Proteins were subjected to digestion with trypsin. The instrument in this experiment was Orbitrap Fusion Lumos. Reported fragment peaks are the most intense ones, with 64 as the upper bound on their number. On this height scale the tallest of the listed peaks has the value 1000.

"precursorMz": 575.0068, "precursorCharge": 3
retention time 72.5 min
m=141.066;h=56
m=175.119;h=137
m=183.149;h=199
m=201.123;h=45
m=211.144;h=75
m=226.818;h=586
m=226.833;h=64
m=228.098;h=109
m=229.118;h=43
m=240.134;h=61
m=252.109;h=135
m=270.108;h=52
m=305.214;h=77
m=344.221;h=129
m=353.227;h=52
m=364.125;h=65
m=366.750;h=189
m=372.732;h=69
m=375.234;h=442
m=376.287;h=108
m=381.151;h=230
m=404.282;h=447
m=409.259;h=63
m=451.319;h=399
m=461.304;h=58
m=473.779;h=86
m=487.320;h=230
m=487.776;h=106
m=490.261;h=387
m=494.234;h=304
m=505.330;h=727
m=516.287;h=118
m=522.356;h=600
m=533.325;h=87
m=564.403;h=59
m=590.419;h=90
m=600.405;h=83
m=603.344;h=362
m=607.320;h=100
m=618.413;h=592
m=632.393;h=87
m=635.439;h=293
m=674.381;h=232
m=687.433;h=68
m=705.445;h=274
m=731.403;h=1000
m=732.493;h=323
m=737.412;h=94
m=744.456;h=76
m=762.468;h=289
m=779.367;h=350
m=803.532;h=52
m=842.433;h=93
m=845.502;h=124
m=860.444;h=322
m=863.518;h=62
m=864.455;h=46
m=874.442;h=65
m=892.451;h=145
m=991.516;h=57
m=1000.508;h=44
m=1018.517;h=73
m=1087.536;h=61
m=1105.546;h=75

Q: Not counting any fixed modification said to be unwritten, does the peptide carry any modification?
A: Yes, record a TMTpro tag on K13.

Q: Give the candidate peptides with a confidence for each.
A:
- NHEIIGDIVPLAK[TMTpro], probability 0.99

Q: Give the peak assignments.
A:
451.32,y1
522.36,y2
635.44,y3
732.49,y4
366.75,y4 2+
252.11,b2
381.15,b3
494.23,b4
607.32,b5
779.37,b7
892.45,b8
991.52,b9
505.33,y2-NH3
618.41,y3-NH3
364.13,b3-NH3
874.44,b8-H2O
864.46,a8
305.21,cleaved tag

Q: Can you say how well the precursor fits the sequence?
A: With a calculated m/z of 575.0073, the error comes to -0.9 ppm.